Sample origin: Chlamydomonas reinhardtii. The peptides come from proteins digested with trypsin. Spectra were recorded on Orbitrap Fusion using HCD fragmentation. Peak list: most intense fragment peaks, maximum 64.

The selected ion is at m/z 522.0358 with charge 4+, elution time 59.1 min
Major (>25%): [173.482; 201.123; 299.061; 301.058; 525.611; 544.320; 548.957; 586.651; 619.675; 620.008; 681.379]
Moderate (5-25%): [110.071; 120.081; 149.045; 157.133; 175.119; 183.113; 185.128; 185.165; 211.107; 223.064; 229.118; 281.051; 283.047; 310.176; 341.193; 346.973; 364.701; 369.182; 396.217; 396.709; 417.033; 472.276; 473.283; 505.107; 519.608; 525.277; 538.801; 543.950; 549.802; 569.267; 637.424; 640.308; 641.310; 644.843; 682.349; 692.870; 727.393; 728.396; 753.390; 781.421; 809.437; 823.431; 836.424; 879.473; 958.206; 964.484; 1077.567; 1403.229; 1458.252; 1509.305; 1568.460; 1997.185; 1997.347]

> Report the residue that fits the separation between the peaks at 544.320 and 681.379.
Between the peaks lies a gap of 137.059, matching histidine (H), for which the residue mass is 137.059.

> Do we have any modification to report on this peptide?
No.

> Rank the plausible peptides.
EVVLAERPDAPVQHAANIR (secure, 99%)

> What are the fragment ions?
175.119 [y1] | 473.283 [y4] | 544.320 [y5] | 681.379 [y6] | 341.193 [y6++] | 809.437 [y7] | 538.801 [y10++] | 644.843 [y12++] | 525.277 [y14+++] | 548.957 [y15+++] | 879.473 [y16++] | 586.651 [y16+++] | 619.675 [y17+++] | 229.118 [b2] | 396.709 [y7-NH3++] | 211.107 [b2-H2O] | 310.176 [b3-H2O] | 201.123 [a2] | 157.133 [int LA-CO] | 185.128 [int LA] | 110.071 [imm(H)] | 620.008 [y17+++ M+1]